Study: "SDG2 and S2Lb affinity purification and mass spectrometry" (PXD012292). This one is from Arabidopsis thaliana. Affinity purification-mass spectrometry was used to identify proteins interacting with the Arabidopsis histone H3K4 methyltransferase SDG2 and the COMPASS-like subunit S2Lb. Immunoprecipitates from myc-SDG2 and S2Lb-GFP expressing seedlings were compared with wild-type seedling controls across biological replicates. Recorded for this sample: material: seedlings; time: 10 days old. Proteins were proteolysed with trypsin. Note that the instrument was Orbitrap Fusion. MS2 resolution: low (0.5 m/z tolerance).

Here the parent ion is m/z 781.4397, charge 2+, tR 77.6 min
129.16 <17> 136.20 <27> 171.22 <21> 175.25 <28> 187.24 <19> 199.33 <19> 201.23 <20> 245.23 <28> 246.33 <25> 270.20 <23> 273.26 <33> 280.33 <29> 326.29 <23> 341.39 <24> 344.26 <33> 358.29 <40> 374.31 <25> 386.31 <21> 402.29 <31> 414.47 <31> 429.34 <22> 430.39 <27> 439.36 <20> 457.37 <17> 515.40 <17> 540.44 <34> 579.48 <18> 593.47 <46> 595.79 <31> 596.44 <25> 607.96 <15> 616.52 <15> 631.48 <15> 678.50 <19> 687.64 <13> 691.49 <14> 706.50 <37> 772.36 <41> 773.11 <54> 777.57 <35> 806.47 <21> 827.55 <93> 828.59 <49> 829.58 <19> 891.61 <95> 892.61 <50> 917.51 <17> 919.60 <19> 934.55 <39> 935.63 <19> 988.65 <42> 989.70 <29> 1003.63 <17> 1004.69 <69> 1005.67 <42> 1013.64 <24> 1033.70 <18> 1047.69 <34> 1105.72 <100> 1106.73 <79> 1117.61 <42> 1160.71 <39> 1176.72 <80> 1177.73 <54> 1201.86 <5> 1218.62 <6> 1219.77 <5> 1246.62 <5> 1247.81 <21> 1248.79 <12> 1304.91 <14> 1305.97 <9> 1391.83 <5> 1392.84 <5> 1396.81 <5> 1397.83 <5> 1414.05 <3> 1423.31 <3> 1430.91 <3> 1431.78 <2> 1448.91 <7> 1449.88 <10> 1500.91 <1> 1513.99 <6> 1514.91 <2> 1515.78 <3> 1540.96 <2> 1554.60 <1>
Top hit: IGSGAATLNAIYALAR, probability 99%
PTMs: none; Monoisotopic mass: 1560.8624 Da; Mass error: +1.6 ppm; Matched intensity: 48%; Order not shown by the fragments: A13-A15
Ions assigned: 1105.72 [y10], 891.61 [y8], 1176.72 [y11], 1106.73 [y10 13C], 1004.69 [y9], 1177.73 [y11 13C], 892.61 [y8 13C], 593.47 [y5], 1005.67 [y9 13C], 772.36 [precursor-H2O²⁺], 358.29 [a5], 706.50 [y6], 777.57 [y7], 540.44 [b7-H2O], 175.25 [y1], 430.39 [y4], 136.20 [imm. Y], 341.39 [y3-H2O], 429.34 [a6], 1247.81 [y12], 386.31 [b5], 171.22 [b2], 439.36 [b6-H2O], 457.37 [b6], 1304.91 [y13], 687.64 [y14-H2O²⁺], 1248.79 [y12 13C], 1305.97 [y13 13C], 1448.91 [y15], 1392.84 [y14 13C], 1391.83 [y14], 1430.91 [y15-H2O]